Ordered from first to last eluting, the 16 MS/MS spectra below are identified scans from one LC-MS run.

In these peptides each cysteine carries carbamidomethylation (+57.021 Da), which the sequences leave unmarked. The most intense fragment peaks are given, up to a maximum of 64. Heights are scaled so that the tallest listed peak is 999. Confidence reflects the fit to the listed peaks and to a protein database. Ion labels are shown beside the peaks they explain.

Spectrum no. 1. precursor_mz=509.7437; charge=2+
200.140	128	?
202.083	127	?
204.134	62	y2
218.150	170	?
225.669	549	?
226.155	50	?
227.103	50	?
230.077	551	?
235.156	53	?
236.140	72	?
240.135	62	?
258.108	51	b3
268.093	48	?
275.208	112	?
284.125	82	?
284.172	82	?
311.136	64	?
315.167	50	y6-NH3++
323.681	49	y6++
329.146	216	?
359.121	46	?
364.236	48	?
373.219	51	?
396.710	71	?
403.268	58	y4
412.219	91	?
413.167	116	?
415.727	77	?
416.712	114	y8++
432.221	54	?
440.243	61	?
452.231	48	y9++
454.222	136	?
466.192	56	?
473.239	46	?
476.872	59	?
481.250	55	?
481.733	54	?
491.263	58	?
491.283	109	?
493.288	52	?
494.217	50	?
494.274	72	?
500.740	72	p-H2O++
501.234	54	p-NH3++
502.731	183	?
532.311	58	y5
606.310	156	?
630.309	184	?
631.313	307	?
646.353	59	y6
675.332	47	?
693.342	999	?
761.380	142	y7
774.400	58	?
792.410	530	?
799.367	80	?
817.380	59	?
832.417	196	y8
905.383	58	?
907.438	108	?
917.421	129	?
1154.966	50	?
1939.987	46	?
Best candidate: DAADNEAKGK
Estimated confidence: good, 90%
Other candidates: n/a

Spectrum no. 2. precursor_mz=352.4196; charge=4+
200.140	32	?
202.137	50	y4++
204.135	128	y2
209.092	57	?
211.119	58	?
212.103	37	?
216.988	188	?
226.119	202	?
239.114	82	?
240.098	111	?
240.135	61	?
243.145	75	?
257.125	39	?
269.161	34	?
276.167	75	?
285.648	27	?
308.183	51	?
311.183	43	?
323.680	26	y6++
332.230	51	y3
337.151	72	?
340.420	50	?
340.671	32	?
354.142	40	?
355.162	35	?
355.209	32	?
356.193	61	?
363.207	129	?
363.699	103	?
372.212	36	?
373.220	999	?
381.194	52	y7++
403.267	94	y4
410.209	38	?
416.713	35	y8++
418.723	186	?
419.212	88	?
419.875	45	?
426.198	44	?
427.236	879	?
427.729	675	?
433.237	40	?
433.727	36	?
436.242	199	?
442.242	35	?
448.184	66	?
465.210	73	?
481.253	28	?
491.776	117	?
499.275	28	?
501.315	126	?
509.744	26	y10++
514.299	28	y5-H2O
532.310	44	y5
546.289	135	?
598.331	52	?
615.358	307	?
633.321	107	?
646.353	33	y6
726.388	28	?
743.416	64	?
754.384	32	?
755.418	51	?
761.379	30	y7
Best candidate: MEKDAADNEAKGK
Estimated confidence: good, 90%
Other candidates: n/a

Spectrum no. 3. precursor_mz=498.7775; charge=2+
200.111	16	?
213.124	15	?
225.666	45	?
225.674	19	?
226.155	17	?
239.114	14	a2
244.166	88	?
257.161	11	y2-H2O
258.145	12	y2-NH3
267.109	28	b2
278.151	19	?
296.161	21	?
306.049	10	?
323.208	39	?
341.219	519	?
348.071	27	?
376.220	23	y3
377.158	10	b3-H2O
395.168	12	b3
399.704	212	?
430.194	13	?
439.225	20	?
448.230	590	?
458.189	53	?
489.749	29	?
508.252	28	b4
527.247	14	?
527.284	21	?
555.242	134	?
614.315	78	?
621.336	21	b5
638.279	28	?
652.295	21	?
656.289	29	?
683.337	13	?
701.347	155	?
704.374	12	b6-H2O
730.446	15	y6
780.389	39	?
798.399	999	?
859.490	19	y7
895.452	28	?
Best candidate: HEQLITQK
Estimated confidence: good, 90%
Other candidates: n/a
Probable second peptide in the scan: TPPSSGEPPK, 2+, precursor 498.75. Ions: y2 244.166, b3 296.161, y3 341.219, b6 527.247, y5 527.284, y6 614.315, b7 656.289, y7 701.347, y8 798.399, y9 895.452

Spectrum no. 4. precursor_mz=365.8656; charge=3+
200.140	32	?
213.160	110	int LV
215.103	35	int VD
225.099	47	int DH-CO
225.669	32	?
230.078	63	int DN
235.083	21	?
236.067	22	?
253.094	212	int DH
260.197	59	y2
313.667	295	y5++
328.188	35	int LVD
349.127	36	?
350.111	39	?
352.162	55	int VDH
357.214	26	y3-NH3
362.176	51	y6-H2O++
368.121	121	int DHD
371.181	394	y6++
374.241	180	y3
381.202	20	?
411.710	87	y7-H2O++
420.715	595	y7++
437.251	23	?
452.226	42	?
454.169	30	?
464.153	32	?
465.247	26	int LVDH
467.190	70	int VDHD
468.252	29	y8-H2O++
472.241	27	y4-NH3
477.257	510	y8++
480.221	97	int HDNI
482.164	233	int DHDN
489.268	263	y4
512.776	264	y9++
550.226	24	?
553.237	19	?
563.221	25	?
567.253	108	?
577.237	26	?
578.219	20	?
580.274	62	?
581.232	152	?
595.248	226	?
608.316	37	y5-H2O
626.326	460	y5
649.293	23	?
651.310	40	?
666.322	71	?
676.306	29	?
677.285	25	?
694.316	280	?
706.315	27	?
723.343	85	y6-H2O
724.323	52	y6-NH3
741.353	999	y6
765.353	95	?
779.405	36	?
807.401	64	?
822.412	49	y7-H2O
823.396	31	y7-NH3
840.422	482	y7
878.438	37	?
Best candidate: AALVDHDNIK
Estimated confidence: firm, 99%
Other candidates: n/a

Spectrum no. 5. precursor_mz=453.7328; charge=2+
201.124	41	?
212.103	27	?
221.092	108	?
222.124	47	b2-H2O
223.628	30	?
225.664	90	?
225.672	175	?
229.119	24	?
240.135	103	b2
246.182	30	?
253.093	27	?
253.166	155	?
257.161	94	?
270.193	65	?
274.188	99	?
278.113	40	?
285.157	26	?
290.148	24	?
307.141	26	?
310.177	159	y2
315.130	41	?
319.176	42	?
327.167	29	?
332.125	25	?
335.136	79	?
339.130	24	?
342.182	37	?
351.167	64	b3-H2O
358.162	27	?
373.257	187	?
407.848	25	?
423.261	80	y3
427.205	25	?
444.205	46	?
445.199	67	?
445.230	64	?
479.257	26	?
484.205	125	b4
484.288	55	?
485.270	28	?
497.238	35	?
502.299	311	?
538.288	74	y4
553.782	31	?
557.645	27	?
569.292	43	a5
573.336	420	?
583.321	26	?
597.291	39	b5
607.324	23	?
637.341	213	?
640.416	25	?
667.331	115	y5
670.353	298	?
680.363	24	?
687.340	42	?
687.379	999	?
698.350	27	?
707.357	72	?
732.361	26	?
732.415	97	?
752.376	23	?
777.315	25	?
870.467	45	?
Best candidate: [Gln->pyro-Glu]-QKEDLYK
Estimated confidence: good, 90%
Other candidates: n/a

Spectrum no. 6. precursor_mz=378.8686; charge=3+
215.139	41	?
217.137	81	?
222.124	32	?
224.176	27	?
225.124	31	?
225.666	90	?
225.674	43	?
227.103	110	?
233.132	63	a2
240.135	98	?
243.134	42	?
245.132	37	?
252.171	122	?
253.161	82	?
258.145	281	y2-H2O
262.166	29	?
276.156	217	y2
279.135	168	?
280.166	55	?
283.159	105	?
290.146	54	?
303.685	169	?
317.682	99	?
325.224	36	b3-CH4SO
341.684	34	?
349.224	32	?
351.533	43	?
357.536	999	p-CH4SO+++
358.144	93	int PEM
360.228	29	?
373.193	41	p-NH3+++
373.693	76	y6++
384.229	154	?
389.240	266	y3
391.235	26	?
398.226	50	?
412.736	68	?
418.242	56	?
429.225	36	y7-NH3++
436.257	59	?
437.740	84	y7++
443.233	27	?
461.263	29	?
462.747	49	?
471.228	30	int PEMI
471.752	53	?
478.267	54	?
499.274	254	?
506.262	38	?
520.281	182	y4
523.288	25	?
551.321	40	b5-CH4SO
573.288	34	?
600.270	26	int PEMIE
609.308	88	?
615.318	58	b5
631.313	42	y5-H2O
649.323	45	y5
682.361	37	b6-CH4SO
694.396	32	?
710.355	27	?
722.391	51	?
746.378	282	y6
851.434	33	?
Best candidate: M[Oxidation]LKPEMIEK
Estimated confidence: firm, 99%
Other candidates: n/a

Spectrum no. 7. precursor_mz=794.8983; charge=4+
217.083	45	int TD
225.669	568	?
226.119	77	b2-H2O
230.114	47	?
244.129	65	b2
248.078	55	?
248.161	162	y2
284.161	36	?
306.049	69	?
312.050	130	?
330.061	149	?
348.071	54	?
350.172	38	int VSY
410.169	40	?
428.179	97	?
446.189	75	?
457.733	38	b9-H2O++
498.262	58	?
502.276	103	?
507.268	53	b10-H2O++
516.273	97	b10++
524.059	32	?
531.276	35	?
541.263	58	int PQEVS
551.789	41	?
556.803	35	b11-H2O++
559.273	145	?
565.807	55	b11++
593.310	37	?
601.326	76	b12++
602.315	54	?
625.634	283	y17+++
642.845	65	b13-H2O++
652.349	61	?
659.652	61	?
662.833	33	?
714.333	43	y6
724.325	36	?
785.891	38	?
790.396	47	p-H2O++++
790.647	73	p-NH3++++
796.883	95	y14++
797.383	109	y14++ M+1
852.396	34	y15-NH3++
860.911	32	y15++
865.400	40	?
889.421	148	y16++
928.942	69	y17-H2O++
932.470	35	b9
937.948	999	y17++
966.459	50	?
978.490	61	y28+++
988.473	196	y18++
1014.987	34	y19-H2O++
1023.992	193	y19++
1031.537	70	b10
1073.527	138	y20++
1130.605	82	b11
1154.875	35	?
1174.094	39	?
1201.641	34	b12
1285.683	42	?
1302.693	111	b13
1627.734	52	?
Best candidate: DKDGSKVTTVVATPGQGPDRPQEVSYTDTK
Estimated confidence: good, 90%
Other candidates: n/a

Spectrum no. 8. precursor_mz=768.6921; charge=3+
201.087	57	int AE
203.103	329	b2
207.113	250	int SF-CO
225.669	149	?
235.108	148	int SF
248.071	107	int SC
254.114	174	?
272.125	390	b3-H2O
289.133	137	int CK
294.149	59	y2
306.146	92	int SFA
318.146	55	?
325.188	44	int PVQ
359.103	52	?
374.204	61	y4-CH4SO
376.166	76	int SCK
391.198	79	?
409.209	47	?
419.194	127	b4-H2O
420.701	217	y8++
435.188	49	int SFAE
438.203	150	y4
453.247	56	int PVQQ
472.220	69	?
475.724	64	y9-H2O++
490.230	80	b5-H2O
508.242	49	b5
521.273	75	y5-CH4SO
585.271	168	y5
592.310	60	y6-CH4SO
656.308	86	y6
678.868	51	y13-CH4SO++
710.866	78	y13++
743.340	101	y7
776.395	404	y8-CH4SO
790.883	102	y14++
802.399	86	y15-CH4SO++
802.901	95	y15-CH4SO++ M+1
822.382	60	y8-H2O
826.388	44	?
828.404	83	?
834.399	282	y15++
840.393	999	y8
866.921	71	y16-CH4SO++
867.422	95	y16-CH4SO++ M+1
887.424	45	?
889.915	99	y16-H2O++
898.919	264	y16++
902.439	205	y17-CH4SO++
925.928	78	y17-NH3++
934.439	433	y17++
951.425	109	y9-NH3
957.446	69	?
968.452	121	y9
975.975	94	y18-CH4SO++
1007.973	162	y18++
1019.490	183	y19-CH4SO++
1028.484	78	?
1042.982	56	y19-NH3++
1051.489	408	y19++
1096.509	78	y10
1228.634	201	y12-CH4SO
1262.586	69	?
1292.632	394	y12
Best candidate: TTSFAESCKPVQQPSAFGSM[Oxidation]K
Estimated confidence: firm, 99%
Other candidates: n/a

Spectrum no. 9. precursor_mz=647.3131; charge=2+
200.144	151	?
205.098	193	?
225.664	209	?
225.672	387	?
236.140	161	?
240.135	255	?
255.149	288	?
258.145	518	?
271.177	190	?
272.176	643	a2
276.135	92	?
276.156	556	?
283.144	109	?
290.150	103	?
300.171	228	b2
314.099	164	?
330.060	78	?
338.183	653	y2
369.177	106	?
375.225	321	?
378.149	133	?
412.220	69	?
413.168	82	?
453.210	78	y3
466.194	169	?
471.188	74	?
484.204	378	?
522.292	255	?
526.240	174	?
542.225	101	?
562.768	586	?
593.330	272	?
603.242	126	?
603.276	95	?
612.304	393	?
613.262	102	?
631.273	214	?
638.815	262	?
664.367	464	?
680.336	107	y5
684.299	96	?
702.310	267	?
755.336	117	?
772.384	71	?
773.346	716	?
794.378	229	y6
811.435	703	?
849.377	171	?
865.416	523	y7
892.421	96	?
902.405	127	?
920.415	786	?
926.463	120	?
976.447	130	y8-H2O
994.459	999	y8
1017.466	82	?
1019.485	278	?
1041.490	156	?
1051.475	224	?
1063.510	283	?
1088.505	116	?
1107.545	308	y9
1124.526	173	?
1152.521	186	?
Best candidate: WLEANNIDYR
Estimated confidence: firm, 99%
Other candidates: n/a

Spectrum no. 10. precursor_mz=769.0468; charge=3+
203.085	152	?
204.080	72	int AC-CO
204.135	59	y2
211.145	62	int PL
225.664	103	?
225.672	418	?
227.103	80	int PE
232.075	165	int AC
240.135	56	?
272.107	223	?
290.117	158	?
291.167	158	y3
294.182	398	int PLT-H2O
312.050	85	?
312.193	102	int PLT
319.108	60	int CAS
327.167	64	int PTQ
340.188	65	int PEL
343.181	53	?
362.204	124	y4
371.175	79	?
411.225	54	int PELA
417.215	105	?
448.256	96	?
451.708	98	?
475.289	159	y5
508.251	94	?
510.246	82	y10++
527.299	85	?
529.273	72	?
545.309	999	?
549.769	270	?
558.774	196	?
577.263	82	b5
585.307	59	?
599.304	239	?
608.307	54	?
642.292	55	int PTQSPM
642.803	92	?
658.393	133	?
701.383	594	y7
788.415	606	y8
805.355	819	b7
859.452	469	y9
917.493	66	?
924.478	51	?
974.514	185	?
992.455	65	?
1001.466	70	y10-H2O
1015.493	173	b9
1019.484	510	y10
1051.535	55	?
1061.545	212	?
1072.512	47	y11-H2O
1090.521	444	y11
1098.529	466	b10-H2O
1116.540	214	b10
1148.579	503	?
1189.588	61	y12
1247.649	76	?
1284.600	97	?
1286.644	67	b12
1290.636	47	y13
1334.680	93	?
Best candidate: YPTQSPMPLTVACASPELASGK
Estimated confidence: firm, 99%
Other candidates: n/a

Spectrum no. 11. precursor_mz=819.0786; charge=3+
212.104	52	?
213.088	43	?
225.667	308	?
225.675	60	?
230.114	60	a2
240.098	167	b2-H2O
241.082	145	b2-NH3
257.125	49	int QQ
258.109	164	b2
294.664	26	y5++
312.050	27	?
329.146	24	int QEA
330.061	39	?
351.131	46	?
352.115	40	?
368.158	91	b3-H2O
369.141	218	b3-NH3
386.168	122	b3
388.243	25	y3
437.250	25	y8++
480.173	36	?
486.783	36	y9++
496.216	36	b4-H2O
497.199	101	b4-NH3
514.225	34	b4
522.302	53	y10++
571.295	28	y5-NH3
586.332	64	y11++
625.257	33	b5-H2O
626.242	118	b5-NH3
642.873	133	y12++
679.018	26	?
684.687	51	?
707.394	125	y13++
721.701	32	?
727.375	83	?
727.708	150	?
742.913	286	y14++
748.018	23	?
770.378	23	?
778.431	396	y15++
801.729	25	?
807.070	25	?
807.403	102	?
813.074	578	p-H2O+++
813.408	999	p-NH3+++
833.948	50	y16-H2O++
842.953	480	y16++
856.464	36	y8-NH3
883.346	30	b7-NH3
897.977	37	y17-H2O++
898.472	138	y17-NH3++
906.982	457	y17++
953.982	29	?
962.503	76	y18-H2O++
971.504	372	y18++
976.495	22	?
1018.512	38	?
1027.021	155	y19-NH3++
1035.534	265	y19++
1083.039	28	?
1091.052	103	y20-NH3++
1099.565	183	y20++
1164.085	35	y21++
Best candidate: QEQQEQEAAELQAVTAIAEGRR
Estimated confidence: firm, 99%
Other candidates: n/a

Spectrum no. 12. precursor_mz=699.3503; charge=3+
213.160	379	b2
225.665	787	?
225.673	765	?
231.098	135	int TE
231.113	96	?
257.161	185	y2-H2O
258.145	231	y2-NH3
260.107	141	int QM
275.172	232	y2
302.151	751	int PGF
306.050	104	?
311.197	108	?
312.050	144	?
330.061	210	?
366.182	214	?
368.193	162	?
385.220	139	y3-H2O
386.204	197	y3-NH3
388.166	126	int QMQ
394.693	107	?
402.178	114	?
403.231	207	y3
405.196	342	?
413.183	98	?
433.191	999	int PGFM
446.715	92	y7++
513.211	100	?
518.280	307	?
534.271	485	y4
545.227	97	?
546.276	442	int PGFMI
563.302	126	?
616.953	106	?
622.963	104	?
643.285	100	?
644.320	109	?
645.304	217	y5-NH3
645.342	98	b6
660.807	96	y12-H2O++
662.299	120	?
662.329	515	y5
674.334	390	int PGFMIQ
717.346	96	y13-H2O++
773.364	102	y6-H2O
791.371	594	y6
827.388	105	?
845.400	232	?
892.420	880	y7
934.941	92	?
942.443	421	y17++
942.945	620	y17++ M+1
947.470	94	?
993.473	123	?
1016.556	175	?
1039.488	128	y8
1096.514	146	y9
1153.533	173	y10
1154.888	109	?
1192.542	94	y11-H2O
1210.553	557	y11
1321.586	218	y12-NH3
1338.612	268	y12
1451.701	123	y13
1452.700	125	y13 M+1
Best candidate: VIPGFMIQGGGFTEQMQQK
Estimated confidence: firm, 99%
Other candidates: n/a

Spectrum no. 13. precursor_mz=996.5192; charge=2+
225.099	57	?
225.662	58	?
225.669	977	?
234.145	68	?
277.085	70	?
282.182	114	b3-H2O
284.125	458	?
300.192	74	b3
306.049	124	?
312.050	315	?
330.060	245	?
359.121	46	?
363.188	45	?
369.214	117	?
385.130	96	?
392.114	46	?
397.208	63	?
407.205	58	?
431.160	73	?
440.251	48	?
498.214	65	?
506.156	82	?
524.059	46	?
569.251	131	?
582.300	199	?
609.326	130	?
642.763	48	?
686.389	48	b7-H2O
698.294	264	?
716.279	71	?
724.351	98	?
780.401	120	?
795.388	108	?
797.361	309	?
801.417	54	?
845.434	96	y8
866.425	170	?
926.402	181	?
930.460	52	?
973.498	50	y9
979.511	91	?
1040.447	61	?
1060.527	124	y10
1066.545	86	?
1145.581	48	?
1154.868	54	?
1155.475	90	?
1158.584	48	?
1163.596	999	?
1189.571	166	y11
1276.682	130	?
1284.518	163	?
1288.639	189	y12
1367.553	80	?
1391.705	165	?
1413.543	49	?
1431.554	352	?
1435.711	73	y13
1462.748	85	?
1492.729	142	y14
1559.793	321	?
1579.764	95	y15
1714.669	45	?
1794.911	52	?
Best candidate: VVTLSGFVESQAQAEEAVK
Estimated confidence: good, 90%
Other candidates: n/a

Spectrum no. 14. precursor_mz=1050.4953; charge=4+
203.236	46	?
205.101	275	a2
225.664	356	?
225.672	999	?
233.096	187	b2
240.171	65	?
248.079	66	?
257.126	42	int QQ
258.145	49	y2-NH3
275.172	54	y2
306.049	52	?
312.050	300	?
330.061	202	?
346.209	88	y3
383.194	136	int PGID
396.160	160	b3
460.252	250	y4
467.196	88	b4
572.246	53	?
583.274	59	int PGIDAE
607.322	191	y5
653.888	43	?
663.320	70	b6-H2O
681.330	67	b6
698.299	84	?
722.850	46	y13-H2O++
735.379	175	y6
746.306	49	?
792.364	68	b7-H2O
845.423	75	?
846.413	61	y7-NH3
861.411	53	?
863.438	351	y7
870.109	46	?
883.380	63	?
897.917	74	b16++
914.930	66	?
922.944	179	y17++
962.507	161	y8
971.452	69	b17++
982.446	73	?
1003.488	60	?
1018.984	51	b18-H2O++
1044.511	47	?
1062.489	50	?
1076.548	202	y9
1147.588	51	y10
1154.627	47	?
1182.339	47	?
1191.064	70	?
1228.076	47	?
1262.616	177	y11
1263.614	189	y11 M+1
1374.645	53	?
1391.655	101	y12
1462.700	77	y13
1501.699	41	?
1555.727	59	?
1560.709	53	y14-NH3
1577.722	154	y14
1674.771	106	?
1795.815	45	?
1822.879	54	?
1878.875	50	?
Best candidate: TMYATLEEAIDAAREEFLADNPGIDAEDANVQQFNAQK
Estimated confidence: firm, 99%
Other candidates: n/a

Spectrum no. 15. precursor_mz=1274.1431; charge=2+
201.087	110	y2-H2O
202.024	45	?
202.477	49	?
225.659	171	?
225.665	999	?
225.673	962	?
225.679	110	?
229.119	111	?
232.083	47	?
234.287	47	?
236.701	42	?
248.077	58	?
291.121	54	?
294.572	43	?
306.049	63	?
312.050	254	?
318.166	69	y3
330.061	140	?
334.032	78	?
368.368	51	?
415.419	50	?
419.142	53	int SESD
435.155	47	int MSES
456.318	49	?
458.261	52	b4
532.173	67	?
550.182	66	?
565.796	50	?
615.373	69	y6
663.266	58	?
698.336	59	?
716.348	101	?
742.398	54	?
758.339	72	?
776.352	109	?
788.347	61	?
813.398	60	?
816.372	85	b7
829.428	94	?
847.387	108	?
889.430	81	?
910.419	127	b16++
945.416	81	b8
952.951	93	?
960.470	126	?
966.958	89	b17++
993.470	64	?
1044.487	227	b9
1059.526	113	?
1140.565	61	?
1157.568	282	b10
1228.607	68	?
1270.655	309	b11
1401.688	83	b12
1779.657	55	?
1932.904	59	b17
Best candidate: SEKIDNEEVLIMSESDILAIVEA
Estimated confidence: good, 90%
Other candidates: n/a

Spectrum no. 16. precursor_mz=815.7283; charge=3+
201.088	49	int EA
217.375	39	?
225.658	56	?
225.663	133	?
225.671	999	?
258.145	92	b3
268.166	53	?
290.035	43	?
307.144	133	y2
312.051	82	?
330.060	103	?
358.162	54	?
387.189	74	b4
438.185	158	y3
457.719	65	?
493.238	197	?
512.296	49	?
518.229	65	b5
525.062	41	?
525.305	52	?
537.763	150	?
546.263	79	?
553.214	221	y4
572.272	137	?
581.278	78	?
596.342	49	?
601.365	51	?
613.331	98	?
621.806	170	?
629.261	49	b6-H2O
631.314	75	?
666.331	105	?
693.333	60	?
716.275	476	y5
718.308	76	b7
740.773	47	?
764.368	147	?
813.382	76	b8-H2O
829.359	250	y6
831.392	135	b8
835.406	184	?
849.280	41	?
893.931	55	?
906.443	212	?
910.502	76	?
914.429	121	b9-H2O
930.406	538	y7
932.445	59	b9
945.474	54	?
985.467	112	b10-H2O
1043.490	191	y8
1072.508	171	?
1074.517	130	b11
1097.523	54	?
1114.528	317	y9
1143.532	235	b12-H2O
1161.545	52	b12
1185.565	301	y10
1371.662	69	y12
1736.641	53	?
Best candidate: TGVEMEALTAASVAALTIYDMCK
Estimated confidence: firm, 99%
Other candidates: n/a
Probable second peptide in the scan: RVEIDPSLLEDDKEM[Oxidation]LEDLVAAAFNDAAR, 4+, precursor 816.15. Ions: y5 546.263, b5 613.331, y6 693.333, y7 764.368, y8 835.406, y9 906.443, b8 910.502

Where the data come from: The digestion used trypsin. Instrument and fragmentation method: Orbitrap Exploris 480, HCD.